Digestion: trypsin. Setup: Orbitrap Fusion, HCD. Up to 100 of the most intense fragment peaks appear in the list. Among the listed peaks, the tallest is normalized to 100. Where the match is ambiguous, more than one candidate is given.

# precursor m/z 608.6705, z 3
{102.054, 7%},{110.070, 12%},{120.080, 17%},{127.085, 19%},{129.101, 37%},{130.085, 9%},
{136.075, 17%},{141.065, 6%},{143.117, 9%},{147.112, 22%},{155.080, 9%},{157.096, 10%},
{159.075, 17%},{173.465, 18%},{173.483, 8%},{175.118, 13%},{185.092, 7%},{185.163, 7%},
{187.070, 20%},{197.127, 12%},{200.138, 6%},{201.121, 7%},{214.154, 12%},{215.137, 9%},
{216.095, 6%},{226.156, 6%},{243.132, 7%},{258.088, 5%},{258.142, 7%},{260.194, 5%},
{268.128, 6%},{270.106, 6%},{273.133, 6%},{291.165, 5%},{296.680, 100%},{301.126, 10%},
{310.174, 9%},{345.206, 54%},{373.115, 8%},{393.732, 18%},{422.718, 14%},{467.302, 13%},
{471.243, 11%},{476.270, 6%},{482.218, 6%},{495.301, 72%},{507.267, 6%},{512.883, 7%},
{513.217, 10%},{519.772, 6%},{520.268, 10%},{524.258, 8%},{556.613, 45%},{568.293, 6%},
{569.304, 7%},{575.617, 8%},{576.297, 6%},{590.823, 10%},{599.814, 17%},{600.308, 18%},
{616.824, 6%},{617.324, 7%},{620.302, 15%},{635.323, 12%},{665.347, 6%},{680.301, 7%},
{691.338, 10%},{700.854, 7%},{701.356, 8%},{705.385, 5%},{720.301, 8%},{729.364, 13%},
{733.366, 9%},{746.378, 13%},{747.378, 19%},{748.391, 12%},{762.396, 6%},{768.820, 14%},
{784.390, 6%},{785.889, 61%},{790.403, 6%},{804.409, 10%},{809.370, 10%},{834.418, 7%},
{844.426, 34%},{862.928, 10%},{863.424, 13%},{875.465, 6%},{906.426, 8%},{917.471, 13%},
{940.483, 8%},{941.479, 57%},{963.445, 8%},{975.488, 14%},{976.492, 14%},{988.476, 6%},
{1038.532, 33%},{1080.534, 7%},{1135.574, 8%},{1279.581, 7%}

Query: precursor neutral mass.
Taking the proton mass 1.00728 off the m/z and then multiplying by 3 gives 1822.990 Da.

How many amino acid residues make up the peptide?
Peptide length = 18 residues.

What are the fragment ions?
175.118 → y1
747.378 → y7
844.426 → y8
422.718 → y8^2+
941.479 → y9
471.243 → y9^2+
1038.532 → y10
519.772 → y10^2+
1135.574 → y11
568.293 → y11^2+
616.824 → y12^2+
665.347 → y13^2+
495.301 → b5
296.680 → b6^2+
345.206 → b7^2+
393.732 → b8^2+
729.364 → y7-H2O
467.302 → a5
258.142 → internal SGI
617.324 → y12^2+ isotope

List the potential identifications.
#1 RPGAIPPPPPPPSSGIMR (0.99)